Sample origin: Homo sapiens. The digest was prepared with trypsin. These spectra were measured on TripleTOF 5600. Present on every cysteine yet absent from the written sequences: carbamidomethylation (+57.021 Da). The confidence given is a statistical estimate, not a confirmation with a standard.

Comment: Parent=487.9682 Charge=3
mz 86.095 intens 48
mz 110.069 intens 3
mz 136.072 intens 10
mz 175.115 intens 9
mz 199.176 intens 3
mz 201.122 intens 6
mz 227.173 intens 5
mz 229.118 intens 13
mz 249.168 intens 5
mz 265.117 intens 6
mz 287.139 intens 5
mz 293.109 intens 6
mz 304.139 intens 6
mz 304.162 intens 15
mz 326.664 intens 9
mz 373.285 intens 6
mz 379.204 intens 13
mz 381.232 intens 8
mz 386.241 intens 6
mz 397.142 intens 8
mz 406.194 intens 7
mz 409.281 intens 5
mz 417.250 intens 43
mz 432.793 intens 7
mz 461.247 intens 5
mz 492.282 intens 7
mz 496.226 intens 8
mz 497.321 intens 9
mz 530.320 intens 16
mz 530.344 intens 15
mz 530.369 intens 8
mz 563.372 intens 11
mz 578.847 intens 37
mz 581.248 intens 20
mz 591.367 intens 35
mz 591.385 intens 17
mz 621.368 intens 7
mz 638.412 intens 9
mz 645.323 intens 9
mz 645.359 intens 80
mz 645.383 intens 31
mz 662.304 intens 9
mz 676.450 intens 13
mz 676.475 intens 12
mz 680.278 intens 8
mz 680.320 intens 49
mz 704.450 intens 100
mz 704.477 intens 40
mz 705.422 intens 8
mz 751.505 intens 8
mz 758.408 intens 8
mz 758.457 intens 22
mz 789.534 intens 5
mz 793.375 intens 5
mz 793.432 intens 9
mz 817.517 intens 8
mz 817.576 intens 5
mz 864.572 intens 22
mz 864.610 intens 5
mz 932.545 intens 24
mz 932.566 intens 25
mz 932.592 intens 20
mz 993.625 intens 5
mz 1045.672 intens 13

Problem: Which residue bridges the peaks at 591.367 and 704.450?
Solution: It works out to 113.083, which fits leucine or isoleucine (L/I) (residue mass 113.084).

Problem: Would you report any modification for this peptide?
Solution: Yes, namely cyclisation to pyroglutamate on the N-terminus.

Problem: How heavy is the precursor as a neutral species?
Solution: 1460.883 Da, which is the difference m/z − 1.00728 multiplied by 3.

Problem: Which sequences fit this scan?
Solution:
  (pyro)-QLRPLLLDLLER 99%

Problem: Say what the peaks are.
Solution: imm(L/I) = 86.10 | y2-NH3 = 287.14 | y2 = 304.16 | b3 = 381.23 | y3 = 417.25 | b4-NH3 = 461.25 | y4 = 530.32 | a5 = 563.37 | b5 = 591.37 | y5 = 645.36 | a6 = 676.45 | b6 = 704.45 | y6 = 758.46 | b7 = 817.52 | b8 = 932.57

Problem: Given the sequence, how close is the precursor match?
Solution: We calculate m/z 487.9644, so the error is +7.7 ppm.

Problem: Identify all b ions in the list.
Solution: b3, b5, b6, b7 and b8.

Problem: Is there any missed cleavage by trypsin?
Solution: No missed cleavages.

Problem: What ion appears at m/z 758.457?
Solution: The peak at m/z 758.457 comes from y6, that is, the last 6 residues (LDLLER), charge 1+.